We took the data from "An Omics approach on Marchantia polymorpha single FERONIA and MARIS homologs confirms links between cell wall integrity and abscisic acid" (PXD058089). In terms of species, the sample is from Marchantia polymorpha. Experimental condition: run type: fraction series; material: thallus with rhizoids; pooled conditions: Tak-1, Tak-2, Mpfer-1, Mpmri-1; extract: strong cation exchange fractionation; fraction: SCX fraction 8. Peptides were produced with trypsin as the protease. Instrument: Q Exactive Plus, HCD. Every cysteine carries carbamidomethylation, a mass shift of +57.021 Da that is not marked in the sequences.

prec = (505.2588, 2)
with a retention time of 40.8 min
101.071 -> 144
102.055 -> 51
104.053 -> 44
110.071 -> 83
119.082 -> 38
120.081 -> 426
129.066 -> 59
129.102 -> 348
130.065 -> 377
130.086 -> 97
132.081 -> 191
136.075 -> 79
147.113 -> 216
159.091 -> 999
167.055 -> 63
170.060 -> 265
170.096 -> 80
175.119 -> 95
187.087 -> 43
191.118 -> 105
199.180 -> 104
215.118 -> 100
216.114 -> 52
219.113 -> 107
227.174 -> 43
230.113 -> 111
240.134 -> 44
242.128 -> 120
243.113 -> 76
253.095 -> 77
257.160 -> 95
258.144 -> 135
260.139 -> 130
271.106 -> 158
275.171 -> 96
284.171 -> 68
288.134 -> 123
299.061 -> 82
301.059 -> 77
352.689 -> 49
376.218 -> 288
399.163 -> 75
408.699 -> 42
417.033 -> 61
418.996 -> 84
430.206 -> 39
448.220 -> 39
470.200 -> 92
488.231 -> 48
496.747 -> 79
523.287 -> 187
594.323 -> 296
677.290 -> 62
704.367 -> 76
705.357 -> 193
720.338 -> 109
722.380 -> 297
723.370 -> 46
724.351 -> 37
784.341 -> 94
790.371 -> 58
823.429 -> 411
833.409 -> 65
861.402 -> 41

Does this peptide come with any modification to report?
No, none.

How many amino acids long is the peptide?
8 amino acid residues.

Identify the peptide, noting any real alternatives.
WTQAFTQK - 0.99

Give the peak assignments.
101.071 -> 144 imm(Q)
102.055 -> 51 ?
104.053 -> 44 ?
110.071 -> 83 ?
119.082 -> 38 ?
120.081 -> 426 imm(F)
129.066 -> 59 ?
129.102 -> 348 y1-H2O
130.065 -> 377 ?
130.086 -> 97 y1-NH3
132.081 -> 191 ?
136.075 -> 79 ?
147.113 -> 216 y1
159.091 -> 999 imm(W)
167.055 -> 63 ?
170.060 -> 265 ?
170.096 -> 80 ?
175.119 -> 95 ?
187.087 -> 43 ?
191.118 -> 105 internal AF-CO
199.180 -> 104 ?
215.118 -> 100 ?
216.114 -> 52 ?
219.113 -> 107 internal AF
227.174 -> 43 ?
230.113 -> 111 internal TQ
240.134 -> 44 ?
242.128 -> 120 ?
243.113 -> 76 ?
253.095 -> 77 ?
257.160 -> 95 y2-H2O
258.144 -> 135 y2-NH3
260.139 -> 130 a2
271.106 -> 158 ?
275.171 -> 96 y2
284.171 -> 68 ?
288.134 -> 123 b2
299.061 -> 82 ?
301.059 -> 77 ?
352.689 -> 49 y6-H2O 2+
376.218 -> 288 y3
399.163 -> 75 b3-NH3
408.699 -> 42 ?
417.033 -> 61 ?
418.996 -> 84 ?
430.206 -> 39 ?
448.220 -> 39 internal TQAF
470.200 -> 92 b4-NH3
488.231 -> 48 ?
496.747 -> 79 precursor-NH3 2+
523.287 -> 187 y4
594.323 -> 296 y5
677.290 -> 62 ?
704.367 -> 76 y6-H2O
705.357 -> 193 y6-NH3
720.338 -> 109 ?
722.380 -> 297 y6
723.370 -> 46 ?
724.351 -> 37 ?
784.341 -> 94 ?
790.371 -> 58 ?
823.429 -> 411 y7
833.409 -> 65 ?
861.402 -> 41 ?

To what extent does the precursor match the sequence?
Theoretical m/z 505.2587; mass error +0.2 ppm.

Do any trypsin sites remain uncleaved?
Zero missed sites.

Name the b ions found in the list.
b2.